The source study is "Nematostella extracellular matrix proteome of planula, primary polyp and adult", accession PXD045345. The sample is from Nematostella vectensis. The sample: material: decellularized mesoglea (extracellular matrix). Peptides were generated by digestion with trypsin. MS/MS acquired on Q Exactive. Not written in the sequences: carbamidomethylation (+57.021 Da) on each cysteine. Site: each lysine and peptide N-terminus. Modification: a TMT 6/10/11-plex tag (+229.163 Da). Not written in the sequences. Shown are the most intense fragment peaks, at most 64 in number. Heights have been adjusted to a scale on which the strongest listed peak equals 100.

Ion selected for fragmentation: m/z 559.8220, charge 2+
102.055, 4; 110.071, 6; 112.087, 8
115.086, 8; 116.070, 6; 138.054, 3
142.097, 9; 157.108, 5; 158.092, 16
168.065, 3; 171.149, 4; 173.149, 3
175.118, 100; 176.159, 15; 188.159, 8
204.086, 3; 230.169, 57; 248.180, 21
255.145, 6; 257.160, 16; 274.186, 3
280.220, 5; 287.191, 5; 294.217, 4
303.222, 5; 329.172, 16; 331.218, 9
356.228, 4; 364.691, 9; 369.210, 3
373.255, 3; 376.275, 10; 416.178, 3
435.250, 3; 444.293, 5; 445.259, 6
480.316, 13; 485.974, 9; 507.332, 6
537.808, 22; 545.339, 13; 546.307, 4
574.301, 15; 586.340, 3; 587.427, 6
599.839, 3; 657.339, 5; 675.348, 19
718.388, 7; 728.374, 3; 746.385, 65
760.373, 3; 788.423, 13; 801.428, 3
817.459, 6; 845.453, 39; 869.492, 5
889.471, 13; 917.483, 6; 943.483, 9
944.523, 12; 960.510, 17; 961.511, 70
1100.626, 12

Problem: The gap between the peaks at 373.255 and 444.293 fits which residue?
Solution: The distance between the peaks is 71.038, which fits the residue mass of alanine (A), 71.037.

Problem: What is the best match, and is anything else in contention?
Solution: TNETAVVR (99%)

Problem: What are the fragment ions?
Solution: 102.055 = imm. E, 112.087 = imm. R-NH3, 157.108 = y1-H2O, 158.092 = y1-NH3, 175.118 = y1, 230.169 = intact tag, 257.160 = y2-NH3, 274.186 = y2, 303.222 = a1, 331.218 = b1, 356.228 = y3-NH3, 373.255 = y3, 416.178 = internal NETA, 444.293 = y4, 445.259 = b2, 545.339 = y5, 546.307 = a3, 574.301 = b3, 657.339 = b4-H2O, 675.348 = b4, 718.388 = a5, 728.374 = b5-H2O, 746.385 = b5, 788.423 = y7, 817.459 = a6, 845.453 = b6, 944.523 = b7

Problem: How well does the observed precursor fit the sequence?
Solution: Taking 559.8220 as the calculated m/z, the error equals 0.0 ppm.

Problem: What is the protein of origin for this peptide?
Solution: Ribosomal protein L2 C-terminal domain-containing protein (NEMVEDRAFT_v1g35830, A7RI04), residues 141 to 148.

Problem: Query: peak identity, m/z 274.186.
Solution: The peak at m/z 274.186 is y2: the last 2 residues (VR), charge 1+.